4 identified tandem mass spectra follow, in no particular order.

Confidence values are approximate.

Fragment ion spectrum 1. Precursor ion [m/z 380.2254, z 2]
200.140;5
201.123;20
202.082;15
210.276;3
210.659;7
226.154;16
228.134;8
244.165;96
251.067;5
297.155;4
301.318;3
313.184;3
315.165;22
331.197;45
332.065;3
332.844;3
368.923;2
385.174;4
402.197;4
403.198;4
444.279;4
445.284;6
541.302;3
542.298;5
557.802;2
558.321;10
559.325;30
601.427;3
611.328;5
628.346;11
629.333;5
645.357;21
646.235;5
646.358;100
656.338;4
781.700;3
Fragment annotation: {"y2 +PK": 244.165, "y3 +S": 331.197, "y4 +L": 444.279, "y5 +N": 558.321, "y6 +S": 645.357, "b2 +LS": 201.123, "b3 +N": 315.165, "y2-H2O": 226.154, "y3-H2O": 313.184, "y5-NH3": 541.302, "b3-H2O": 297.155, "internal NL-CO": 200.140, "internal SN": 202.082, "internal NL": 228.134, "internal SNLS": 402.197, "y5 isotope": 559.325, "y6 isotope": 646.358}
Top candidate: LSNLSPK isolated at M+1
Assignment confidence: 99%
Modifications: none
Calculated mass: 757.4334 Da
Precursor neutral mass: 758.436 Da (M+1 peak)

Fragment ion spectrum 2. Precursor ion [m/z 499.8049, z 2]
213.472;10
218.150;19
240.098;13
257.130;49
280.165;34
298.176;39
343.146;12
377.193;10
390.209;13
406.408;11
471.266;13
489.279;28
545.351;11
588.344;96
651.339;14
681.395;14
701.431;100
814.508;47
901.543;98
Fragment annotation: {"y3 +NTR": 390.209, "y4 +V": 489.279, "y5 +V": 588.344, "y6 +L": 701.431, "y7 +I": 814.508, "y8 +S": 901.543, "b3 +PSI": 298.176, "y4-H2O": 471.266, "b3-H2O": 280.165}
Top candidate: PSILVVNTR
Assignment confidence: 99%
Modifications: none
Calculated mass: 997.5920 Da
Precursor mass error: +3.2 ppm
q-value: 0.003
Precursor neutral mass: 997.595 Da
Peptide ends: one end was not made by the enzyme

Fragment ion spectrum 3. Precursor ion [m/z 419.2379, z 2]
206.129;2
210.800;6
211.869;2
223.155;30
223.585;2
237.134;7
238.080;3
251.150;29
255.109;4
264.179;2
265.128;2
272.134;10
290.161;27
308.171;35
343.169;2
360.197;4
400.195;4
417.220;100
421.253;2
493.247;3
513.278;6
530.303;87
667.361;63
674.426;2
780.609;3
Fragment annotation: {"y3 +ANR": 360.197, "y4 +G": 417.220, "y5 +L": 530.303, "y6 +H": 667.361, "b3 +AVH": 308.171, "b4 +L": 421.253, "y2-NH3": 272.134, "y3-NH3": 343.169, "y4-NH3": 400.195, "y5-NH3": 513.278, "b3-H2O": 290.161, "internal HL-CO": 223.155, "internal VH": 237.134, "internal HL": 251.150}
Top candidate: AVHLGANR
Assignment confidence: 99%
Modifications: none
Calculated mass: 836.4617 Da
Precursor mass error: -0.5 ppm
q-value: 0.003
Precursor neutral mass: 836.461 Da
Peptide ends: one end was not made by the enzyme

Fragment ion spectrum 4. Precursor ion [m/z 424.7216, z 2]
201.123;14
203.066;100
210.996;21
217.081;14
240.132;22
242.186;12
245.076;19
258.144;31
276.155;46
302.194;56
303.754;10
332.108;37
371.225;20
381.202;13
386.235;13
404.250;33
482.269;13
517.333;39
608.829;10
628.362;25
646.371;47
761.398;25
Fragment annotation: {"y2 +EK": 276.155, "y3 +K": 404.250, "y4 +L": 517.333, "y5 +E": 646.371, "y6 +D": 761.398, "y6++": 381.202, "b2 +SD": 203.066, "b3 +E": 332.108, "y2-H2O": 258.144, "y3-H2O": 386.235, "y5-H2O": 628.362, "internal DE-CO": 217.081, "internal LK": 242.186, "internal DE": 245.076, "internal ELK": 371.225}
Top candidate: SDELKEK
Assignment confidence: 99%
Modifications: none
Calculated mass: 847.4287 Da
Precursor mass error: -0.1 ppm
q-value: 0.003
Precursor neutral mass: 847.429 Da
Peptide ends: one end was not made by the enzyme

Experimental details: The study covers Synechococcus sp. and Picosynechococcus sp. PCC 7002. APEX2 proximity labelling was used to map the thylakoid lumen proteome of the cyanobacterium Synechococcus sp. PCC 7002. Biotinylated proteins from cells expressing lumen-targeted PsbU-APEX2 were compared with those from cells expressing cytoplasmic GFP-APEX2 (two independent samples each) by label-free proteomics. Sample details: strain: PCC 7002; material: cells; medium: A+ medium, 37 °C, continuous light; treatment: biotin-phenol 2.5 mM 30 min then H2O2 10 mM 1 min (APEX2 labelling); extract: streptavidin enrichment of biotinylated proteins, on-bead trypsin digest. Digestion enzyme: trypsin. MS instrument: Q Exactive HF-X. Processing: isotope clusters collapsed and converted to charge 1; other peaks left as measured.